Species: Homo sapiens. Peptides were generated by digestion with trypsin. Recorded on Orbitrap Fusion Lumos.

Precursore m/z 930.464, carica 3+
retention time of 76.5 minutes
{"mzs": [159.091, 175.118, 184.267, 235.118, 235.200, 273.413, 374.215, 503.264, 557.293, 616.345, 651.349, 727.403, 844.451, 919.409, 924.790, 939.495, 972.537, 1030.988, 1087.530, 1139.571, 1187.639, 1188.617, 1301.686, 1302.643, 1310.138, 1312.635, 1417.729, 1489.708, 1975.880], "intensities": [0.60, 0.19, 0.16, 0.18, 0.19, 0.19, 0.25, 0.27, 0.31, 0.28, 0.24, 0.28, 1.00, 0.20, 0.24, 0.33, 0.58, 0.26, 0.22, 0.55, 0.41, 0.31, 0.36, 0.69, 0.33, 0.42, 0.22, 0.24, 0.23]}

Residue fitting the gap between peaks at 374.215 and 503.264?
It works out to 129.049, which fits glutamate (E) (residue mass 129.043).

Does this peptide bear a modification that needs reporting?
No modification to report.

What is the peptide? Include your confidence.
AVTELGRPDAEYWNSQKDILEQAR, probability 0.99

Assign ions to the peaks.
  159.09 W immonium
  175.12 y(1)
  374.22 y(3)
  503.26 y(4)
  616.35 y(5)
  651.35 y(11) 2+
  727.40 b(7)
  844.45 y(7)
  924.79 precursor-NH3 3+
  939.50 b(9)
  972.54 y(8)
  1030.99 b(18) 2+
  1087.53 b(19) 2+
  1139.57 b(11)
  1187.64 y(10)
  1301.69 y(11)
  1302.64 b(12)
  1310.14 y(22) 2+